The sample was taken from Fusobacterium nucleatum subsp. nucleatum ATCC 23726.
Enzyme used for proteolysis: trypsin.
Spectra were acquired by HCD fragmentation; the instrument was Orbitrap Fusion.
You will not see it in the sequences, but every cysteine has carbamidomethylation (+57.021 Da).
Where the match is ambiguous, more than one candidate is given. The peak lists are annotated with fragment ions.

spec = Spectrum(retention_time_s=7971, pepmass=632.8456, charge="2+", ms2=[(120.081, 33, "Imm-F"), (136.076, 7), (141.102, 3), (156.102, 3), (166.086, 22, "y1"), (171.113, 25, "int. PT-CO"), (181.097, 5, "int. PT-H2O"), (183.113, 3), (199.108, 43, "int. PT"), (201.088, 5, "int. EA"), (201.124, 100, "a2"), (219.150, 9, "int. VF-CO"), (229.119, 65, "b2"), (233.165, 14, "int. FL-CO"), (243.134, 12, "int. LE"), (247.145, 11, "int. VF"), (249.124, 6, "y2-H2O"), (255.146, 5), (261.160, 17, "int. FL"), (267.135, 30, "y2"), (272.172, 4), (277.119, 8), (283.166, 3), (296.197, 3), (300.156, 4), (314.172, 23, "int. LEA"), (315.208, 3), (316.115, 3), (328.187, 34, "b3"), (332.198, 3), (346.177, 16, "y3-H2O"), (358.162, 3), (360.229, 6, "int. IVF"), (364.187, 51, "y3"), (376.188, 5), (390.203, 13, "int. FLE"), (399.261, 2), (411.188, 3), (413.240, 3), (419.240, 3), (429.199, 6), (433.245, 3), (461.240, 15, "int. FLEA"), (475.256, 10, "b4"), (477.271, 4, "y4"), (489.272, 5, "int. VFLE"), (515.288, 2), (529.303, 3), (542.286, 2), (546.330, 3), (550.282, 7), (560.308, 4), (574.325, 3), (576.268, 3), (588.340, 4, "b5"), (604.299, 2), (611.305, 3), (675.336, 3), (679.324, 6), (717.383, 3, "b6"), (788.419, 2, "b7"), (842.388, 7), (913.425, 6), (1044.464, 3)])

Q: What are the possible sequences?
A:
1. DIVFLEALPTF | very high, 99%
Likely also present: ISLIEDAIMAYEMFPR/3 at m/z 633.65, with y2 = 272.172 | y3 = 419.240 | y4 = 550.282 | y5 = 679.324 | y6 = 842.388 | y7 = 913.425 | y8 = 1044.464